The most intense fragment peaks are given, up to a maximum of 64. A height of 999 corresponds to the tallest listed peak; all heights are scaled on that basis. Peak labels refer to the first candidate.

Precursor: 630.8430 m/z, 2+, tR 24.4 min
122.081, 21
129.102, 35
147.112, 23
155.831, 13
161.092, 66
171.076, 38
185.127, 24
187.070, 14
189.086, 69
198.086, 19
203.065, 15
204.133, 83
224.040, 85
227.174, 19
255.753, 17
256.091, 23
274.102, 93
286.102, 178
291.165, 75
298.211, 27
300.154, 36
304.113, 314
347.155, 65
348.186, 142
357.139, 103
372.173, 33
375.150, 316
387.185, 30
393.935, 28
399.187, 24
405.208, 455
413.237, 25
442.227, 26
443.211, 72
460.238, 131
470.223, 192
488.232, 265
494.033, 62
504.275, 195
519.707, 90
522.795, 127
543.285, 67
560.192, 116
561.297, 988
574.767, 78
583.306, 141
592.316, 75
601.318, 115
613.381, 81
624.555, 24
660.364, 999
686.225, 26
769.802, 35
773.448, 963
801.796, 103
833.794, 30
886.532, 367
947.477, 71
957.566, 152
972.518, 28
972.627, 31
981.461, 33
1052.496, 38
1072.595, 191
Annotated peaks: y1 at 147.11, y2 at 204.13, y3 at 291.17, y4 at 348.19, y5 at 405.21, y6 at 504.28, y7 at 561.30, y8 at 660.36, y9 at 773.45, y10 at 886.53, y11 at 957.57, y12 at 1072.60, b2 at 189.09, b3 at 304.11, b4 at 375.15, b5 at 488.23, b6 at 601.32, y1-H2O at 129.10, y7-H2O at 543.29, b2-H2O at 171.08, b3-H2O at 286.10, b4-H2O at 357.14, b5-H2O at 470.22, b6-H2O at 583.31, a2 at 161.09, a4 at 347.16, a5 at 460.24, AL internal at 185.13, DA internal at 187.07, SD internal at 203.07, LL internal at 227.17, SDA-H2O internal at 256.09, SDA internal at 274.10, ALL internal at 298.21, DAL internal at 300.15, SDAL internal at 387.19, DALL internal at 413.24
Candidate peptides:
- TSDALLVGVGGSGK - 99%
Modified residues: none; Elemental formula: C53H93N15O20; Error: -0.5 ppm; Share of listed intensity explained: 84%; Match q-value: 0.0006; Protein match: Dynein heavy chain (SS50377_11139, V6M597); Location: 816-829; Protein's organism: Spironucleus salmonicida; Order not fixed by the main ion series: T1-S2

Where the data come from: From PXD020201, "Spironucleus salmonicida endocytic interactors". Sample species: Spironucleus salmonicida. The study looks at the endocytic system of Giardia lamblia and related metamonads, including clathrin heavy chain (CHC) and light chain across lineages. For Spironucleus salmonicida, HA-tagged CHC interactors were identified by native (non-cross-linked) co-immunoprecipitation, with co-IPs from non-transgenic wild-type parasites as controls. Sample details: extract: native anti-HA co-immunoprecipitation eluate. Peptides were generated by digestion with trypsin. Spectrometer: Orbitrap Fusion Lumos.